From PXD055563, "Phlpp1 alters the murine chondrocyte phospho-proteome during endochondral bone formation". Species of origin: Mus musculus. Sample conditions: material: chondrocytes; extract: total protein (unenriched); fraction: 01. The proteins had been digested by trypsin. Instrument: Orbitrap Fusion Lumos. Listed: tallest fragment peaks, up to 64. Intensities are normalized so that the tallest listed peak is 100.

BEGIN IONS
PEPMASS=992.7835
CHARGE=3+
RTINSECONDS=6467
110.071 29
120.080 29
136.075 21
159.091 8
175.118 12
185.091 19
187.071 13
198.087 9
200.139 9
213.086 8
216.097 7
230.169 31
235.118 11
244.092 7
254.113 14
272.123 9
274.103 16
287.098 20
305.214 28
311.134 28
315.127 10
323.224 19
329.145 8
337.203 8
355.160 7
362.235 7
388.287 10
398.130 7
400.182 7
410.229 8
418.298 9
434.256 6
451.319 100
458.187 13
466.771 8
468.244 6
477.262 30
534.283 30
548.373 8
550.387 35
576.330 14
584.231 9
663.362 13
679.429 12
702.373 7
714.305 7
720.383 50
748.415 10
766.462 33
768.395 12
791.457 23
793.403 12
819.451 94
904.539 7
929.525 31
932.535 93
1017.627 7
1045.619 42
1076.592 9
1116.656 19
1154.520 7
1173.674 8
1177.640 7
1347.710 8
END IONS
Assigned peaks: y1 = 451.319; y2 = 550.387; y3 = 679.429; y4 = 766.462; y5 = 929.525; y6 = 1076.592; y7 = 1177.640; b2 = 185.091; b3 = 272.123; b4 = 329.145; b5 = 458.187; b3-H2O = 254.113; b4-H2O = 311.134; b7-H2O = 584.231; internal ASG-H2O = 198.087; internal ASG = 216.097; internal SGE = 274.103; immonium F = 120.080; immonium Y = 136.075; whole tag = 305.214
Top hit: [Acetyl]-AASGESGASGGGGSTEEAFM[Oxidation]TFYSEVK[TMTpro]
How sure: 90%
Modifications: acetylation on the N-terminus, oxidation on M20 and a TMTpro tag on K27
Share of listed intensity explained: 36%
Bond coverage: 11 of 26
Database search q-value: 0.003
Source protein: DnaJ homolog subfamily C member 8 (Dnajc8, Q6NZB0)
Organism: Mus musculus
Precursor neutral mass: 2975.329 Da